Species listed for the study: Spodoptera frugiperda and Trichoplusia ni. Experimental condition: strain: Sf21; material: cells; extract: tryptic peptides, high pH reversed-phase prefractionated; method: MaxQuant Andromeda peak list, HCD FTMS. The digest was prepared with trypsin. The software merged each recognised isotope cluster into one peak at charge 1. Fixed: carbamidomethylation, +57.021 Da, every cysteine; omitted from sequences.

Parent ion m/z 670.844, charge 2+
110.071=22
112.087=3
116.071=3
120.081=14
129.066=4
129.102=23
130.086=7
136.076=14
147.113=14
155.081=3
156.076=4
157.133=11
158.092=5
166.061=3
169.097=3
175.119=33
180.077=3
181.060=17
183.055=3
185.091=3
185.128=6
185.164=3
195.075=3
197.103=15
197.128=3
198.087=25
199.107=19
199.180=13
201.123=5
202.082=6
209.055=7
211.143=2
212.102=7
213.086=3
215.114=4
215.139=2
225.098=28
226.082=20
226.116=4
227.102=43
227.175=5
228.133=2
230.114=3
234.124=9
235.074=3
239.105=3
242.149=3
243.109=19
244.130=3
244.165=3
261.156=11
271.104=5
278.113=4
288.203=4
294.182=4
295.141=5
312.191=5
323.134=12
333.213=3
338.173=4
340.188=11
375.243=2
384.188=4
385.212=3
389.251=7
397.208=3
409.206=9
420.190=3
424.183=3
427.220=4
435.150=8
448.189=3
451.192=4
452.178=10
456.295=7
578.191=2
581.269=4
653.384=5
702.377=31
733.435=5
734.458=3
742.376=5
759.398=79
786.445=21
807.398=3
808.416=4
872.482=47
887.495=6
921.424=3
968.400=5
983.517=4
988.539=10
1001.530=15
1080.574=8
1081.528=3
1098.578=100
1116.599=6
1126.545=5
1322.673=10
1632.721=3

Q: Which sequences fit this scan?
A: QNPELGPSELTR
Posterior probability: 98%

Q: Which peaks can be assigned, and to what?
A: imm(R-NH3) = 112.087, int GP = 155.081, y1-NH3 = 158.092, y1 = 175.119, int PS = 185.091, int LT-H2O = 197.128, int PE-CO = 199.107, int NP = 212.102, a2 = 215.114, int LT = 215.139, b2-H2O = 225.098, b2-NH3 = 226.082, int PE = 227.102, b2 = 243.109, b3-NH3 = 323.134, int PEL = 340.188, y3 = 389.251, int PELG = 397.208, int PSEL = 427.220, b4-H2O = 451.192, b4-NH3 = 452.178, y6 = 702.377, y7-NH3 = 742.376, y7 = 759.398, y8 = 872.482, y9-H2O = 983.517, y9 = 1001.530, y10-H2O = 1080.574, y10 = 1098.578

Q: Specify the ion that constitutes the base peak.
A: That's y10 at m/z 1098.578, in other words the last 10 residues (PELGPSELTR), charge 1+.

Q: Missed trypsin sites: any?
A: No.

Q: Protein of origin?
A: SFRICE_009596 (SFRICE_009596, A0A2H1VG43, Spodoptera frugiperda), residues 886 to 897 (shared; other genes: 1).

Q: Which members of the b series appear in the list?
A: b2.